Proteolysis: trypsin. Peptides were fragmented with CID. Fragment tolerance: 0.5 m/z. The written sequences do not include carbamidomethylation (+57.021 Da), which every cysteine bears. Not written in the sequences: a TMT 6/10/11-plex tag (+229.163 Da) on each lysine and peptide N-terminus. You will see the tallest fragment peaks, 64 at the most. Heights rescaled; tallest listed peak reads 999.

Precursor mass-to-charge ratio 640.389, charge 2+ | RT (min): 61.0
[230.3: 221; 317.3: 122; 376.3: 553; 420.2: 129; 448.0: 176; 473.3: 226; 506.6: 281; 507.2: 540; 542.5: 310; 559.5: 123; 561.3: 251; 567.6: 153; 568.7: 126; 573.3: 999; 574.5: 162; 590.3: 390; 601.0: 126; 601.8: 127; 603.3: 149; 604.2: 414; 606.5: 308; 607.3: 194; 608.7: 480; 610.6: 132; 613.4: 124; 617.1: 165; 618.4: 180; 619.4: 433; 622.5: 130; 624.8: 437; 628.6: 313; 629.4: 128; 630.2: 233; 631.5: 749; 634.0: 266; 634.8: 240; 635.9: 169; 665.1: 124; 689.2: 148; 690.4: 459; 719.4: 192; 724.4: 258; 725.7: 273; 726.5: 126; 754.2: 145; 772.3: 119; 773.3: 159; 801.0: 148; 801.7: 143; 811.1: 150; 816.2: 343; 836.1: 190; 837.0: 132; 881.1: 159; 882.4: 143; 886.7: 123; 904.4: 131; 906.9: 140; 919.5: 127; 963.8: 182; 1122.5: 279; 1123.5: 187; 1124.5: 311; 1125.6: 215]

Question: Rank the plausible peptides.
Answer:
  SMLETIK 0.90

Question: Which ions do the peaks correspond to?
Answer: y1 (376.3); y3 (590.3); y4 (719.4); b1 (317.3); b3 (561.3); b4 (690.4); b6 (904.4); a2 (420.2); prec-H2O++ (631.5)